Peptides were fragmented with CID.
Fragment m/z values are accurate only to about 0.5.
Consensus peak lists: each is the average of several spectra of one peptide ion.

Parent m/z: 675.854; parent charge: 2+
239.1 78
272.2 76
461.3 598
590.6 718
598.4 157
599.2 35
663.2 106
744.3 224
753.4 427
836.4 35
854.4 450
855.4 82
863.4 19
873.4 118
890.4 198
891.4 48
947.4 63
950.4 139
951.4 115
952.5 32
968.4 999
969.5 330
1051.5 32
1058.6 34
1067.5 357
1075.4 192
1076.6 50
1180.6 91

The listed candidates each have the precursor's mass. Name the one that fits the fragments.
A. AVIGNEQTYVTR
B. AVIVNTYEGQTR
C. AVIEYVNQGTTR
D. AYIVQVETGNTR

B

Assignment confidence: 99%
Interpreted peaks:
461.3 y4
590.6 y10++
598.4 b6
599.2 b6 13C
744.3 b7-NH3
753.4 y6
836.4 y7-H2O
854.4 y7
855.4 y7 13C
873.4 b8-NH3
890.4 b8
891.4 b8 13C
947.4 b9
950.4 y8-H2O
968.4 y8
969.5 y8 13C
1058.6 b10-NH3
1067.5 y9
1075.4 b10
1076.6 b10 13C
1180.6 y10